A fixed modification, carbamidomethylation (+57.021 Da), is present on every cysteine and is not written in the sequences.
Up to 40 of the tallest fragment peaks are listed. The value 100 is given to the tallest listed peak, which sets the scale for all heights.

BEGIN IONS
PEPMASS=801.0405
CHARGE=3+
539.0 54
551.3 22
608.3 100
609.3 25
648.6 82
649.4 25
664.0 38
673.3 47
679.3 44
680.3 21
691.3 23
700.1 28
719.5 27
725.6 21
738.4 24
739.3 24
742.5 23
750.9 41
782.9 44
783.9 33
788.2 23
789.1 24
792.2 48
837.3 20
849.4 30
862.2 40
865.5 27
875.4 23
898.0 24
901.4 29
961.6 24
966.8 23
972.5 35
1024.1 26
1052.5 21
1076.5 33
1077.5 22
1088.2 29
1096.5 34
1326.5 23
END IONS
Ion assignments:
551.3 → y5
608.3 → y6
679.3 → y7
849.4 → y9
750.9 → y15^2+
673.3 → b6
788.2 → b7
901.4 → b8
972.5 → b9
862.2 → b16^2+
961.6 → b19^2+
609.3 → y6 13C
680.3 → y7 13C
Interpretation: TEEEAIDLANDSTYGLAGAVM(ox)SK
Confidence: high
PTMs: oxidation on M21; Share of listed intensity explained: 37%; Bond coverage: 9 of 22; Protein match: Aldehyde dehydrogenase domain-containing protein (KP509_30G019200, A0A8T2R251); Location: 409-431; Taxon: Ceratopteris richardii; Observed mass: 2400.100 Da

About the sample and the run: organism=Ceratopteris richardii. Experimental condition: run type: fraction series; material: frond extract; extract: native extract, size exclusion chromatography. Enzymatic digestion was performed using trypsin. Recorded on Orbitrap Fusion. Low-resolution MS/MS; allow 0.5 m/z on fragment masses.